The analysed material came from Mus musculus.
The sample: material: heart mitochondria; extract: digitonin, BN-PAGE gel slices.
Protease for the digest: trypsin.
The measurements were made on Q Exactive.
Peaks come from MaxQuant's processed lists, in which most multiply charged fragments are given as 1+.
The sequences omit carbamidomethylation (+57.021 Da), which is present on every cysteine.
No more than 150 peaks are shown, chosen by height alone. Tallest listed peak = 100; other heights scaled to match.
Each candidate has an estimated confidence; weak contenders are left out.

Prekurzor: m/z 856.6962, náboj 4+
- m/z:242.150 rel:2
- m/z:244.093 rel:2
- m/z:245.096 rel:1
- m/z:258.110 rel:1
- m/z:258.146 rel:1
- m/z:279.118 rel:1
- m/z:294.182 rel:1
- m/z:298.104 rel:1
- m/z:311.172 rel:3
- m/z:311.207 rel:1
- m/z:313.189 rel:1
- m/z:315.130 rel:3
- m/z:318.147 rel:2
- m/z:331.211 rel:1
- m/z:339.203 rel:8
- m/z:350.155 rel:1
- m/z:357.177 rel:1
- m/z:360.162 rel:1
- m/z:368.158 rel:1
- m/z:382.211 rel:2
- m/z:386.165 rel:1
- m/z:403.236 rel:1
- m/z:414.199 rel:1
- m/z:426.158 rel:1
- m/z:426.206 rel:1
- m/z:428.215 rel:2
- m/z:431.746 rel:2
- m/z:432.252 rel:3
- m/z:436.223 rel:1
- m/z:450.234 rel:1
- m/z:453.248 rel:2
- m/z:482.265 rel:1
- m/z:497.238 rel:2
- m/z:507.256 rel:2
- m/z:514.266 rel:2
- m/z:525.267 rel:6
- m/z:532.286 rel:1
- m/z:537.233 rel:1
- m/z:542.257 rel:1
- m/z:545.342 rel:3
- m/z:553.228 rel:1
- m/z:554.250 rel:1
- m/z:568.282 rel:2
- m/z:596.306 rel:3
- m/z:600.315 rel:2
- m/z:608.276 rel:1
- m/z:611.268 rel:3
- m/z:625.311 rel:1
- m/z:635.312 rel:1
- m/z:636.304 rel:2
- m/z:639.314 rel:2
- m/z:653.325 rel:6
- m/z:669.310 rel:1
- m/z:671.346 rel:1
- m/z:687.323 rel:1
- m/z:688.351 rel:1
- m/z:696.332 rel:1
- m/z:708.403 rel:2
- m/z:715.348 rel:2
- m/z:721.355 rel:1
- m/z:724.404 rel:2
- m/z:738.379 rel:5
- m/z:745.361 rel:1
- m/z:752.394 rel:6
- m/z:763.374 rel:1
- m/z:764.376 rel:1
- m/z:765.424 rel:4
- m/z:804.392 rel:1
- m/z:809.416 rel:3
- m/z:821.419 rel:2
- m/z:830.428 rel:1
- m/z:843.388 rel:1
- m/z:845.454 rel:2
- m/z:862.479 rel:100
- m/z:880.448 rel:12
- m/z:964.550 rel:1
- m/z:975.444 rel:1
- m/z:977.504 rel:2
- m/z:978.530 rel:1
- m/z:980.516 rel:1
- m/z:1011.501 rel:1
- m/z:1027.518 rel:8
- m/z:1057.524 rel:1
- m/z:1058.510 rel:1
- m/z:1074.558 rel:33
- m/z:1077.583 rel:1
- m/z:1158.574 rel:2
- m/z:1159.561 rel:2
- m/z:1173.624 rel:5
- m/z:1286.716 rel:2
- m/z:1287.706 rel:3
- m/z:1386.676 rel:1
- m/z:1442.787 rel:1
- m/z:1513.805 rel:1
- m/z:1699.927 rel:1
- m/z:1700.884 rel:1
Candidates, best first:
1) ALQDPNVAAFMVEPIQGEAGVIVPDPGYLTGVR: near certain, 99%
Modified residues: none; Elemental formula: C154H243N39O47S; Theoretical neutral mass: 3422.7544 Da; Error: +0.4 ppm; Protein match: Ornithine aminotransferase, mitochondrial (Oat, P29758); Location: 218-250; Taxon: Mus musculus; Precursor neutral mass: 3422.756 Da; Residues whose order the peaks leave open: A1-Q3, V12-E13, P14-Q16, G17-A19, G20-V21, G31-R33
Fragment assignments:
y_3	331.211
y_4	432.252
y_5	545.342
y_6	708.403
y_7	765.424
y_8	862.479
y_8++	431.746
y_9	977.504
y_10	1074.558
y_11	1173.624
y_12	1286.716
y_14	1442.787
y_17	1699.927
b_3	313.189
b_4	428.215
b_5	525.267
b_6	639.314
b_7	738.379
b_8	809.416
b_9	880.448
b_10	1027.518
b_11	1158.574
b_13	1386.676
y_8-NH3	845.454
y_10-NH3	1057.524
b_5-H2O	507.256
b_7-NH3	721.355
internal-LQ	242.150
internal-QD	244.093
internal-GEA	258.110
internal-TGV	258.146
internal-FM	279.118
internal-PNV	311.172
internal-QGE	315.130
internal-PGY	318.147
internal-PIQ	339.203
internal-AFM	350.155
internal-LQD	357.177
internal-PNVA	382.211
internal-QGEA	386.165
internal-PNVAA	453.248
internal-PIQGEA	596.306
internal-PNVAAF	600.315
internal-QD isotope	245.096